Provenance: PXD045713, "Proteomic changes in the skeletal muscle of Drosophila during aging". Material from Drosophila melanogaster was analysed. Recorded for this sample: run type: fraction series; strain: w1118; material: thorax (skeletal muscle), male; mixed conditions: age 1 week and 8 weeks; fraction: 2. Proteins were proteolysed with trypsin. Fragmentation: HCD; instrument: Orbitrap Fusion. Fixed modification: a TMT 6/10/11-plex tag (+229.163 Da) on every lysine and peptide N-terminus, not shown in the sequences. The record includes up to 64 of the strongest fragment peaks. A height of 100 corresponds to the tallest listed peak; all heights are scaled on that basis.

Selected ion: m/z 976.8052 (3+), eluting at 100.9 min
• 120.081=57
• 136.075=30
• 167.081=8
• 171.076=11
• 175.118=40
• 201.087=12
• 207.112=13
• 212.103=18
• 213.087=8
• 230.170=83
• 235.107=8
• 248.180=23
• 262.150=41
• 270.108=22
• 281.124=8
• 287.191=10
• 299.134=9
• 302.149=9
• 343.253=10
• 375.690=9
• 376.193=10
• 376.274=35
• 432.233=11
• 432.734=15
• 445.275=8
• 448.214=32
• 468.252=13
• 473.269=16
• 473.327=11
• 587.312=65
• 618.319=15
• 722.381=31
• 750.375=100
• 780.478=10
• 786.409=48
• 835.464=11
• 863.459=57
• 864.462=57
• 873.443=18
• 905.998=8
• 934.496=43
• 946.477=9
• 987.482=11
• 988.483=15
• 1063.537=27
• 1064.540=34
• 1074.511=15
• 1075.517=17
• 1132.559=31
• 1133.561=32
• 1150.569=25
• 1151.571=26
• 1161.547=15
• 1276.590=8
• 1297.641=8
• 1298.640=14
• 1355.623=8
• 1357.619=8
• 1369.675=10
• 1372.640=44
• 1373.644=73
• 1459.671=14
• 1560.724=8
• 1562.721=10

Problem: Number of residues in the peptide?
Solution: The peptide has 26 residues.

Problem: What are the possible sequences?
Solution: GWNYLAESFATSPNSSNSPAGLGESR
Match confidence: very strong

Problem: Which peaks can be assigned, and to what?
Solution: 120.08 -> immonium F | 136.08 -> immonium Y | 175.12 -> y1 | 201.09 -> internal AE | 207.11 -> internal SF-CO | 212.10 -> internal PN | 230.17 -> intact tag | 235.11 -> internal SF | 262.15 -> y2 | 281.12 -> internal SPN-H2O | 287.19 -> b1 | 299.13 -> internal SPN | 445.28 -> a2 | 448.21 -> y4 | 473.27 -> b2 | 587.31 -> b3 | 618.32 -> y6 | 722.38 -> a4 | 750.38 -> b4 | 786.41 -> y8 | 835.46 -> a5 | 863.46 -> b5 | 864.46 -> b5 13C | 873.44 -> y9 | 934.50 -> b6 | 987.48 -> y10 | 1063.54 -> b7 | 1064.54 -> b7 13C | 1074.51 -> y11 | 1075.52 -> y11 13C | 1132.56 -> b8-H2O | 1133.56 -> b8-H2O 13C | 1150.57 -> b8 | 1151.57 -> b8 13C | 1161.55 -> y12 | 1297.64 -> b9 | 1355.62 -> y14-NH3 | 1372.64 -> y14 | 1373.64 -> y14 13C | 1459.67 -> y15 | 1560.72 -> y16

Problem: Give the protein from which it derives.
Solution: Methionine--tRNA ligase, mitochondrial (MetRS-m, Q9VFL5), residues 511 to 536.

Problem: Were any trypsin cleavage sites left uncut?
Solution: None were missed.

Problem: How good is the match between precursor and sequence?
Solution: Calculation gives m/z 976.8036, hence an error of +1.7 ppm.

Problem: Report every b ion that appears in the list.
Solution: b1, b2, b3, b4, b5, b6, b7, b8 and b9.